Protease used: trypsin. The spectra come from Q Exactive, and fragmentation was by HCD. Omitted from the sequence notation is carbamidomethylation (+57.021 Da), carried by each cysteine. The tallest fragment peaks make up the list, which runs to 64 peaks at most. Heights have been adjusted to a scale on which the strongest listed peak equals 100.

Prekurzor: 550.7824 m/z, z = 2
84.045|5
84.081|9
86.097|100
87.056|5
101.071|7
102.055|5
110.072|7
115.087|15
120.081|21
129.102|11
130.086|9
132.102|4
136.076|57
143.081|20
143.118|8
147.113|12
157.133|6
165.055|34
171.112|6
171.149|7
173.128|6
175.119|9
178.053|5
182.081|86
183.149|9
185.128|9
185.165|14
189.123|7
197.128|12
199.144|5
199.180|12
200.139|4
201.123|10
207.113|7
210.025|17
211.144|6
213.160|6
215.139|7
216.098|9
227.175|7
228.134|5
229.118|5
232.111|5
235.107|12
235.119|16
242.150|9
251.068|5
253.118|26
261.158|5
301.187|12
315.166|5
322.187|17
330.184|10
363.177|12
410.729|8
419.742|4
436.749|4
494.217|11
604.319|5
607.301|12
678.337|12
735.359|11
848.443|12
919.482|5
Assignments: {"y(1)": 182.08, "y(2)": 253.12, "b(2)": 143.08, "b(3)": 242.15, "b(6)": 604.32, "b(7)": 735.36, "b(8)": 848.44, "b(9)": 919.48, "y(2)-H2O": 235.11, "a(2)": 115.09, "int AV-CO": 143.12, "int LA-CO": 157.13, "int AV": 171.11, "int LA": 185.13, "int VP": 197.13, "int PH": 235.12, "int PHQ": 363.18, "int PHQM": 494.22, "int PHQML": 607.30, "int PHQMLA": 678.34, "immonium Q-NH3": 84.05, "immonium L/I": 86.10, "immonium Q": 101.07, "immonium H": 110.07, "immonium Y": 136.08}
Sequences that fit: {"AAVPHQMLAY": 0.99}
Chemical formula: C50H77N13O13S
Matched intensity: 59%
Backbone bonds with an ion: 6 of 9
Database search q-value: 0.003
Order not fixed by the main ion series: P4-Q6